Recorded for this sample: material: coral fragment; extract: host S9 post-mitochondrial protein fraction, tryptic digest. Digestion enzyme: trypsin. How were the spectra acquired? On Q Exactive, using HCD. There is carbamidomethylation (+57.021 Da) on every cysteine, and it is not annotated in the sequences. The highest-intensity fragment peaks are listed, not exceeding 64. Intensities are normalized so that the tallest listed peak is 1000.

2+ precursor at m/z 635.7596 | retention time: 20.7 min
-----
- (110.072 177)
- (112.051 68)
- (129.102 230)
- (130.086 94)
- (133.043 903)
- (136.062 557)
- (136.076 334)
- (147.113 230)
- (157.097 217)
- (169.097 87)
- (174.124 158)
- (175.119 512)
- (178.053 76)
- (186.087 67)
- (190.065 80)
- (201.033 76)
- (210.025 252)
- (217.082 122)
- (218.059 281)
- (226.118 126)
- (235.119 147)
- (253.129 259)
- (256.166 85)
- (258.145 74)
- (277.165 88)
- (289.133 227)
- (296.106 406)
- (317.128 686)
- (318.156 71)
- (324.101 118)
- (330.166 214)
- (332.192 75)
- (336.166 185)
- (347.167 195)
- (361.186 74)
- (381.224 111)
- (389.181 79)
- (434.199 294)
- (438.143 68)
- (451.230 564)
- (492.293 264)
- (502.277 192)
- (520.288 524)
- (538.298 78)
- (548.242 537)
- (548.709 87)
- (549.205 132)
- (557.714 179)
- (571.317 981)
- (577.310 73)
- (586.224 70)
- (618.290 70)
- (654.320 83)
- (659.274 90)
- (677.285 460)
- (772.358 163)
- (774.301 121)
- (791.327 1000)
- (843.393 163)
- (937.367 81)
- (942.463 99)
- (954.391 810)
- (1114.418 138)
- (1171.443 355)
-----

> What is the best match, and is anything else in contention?
VGCYNENSGDR [secure]

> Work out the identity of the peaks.
y1 175.119
y3 347.167
y4 434.199
y5 548.242
y6 677.285
y7 791.327
y8 954.391
y9 1114.418
y9^2+ 557.714
y10 1171.443
y10^2+ 586.224
b2 157.097
b3 317.128
y6-H2O 659.274
y7-NH3 774.301
y8-NH3 937.367
y9-H2O^2+ 548.709
y9-NH3^2+ 549.205
a2 129.102
a3 289.133
int. GC-CO 190.065
int. GC 218.059
int. CY-CO 296.106
int. CY 324.101
int. CYN 438.143
imm. C(cam) 133.043
imm. Y 136.076

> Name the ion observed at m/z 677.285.
mz=677.285; ion=y6; description=the last 6 residues (ENSGDR), charge 1+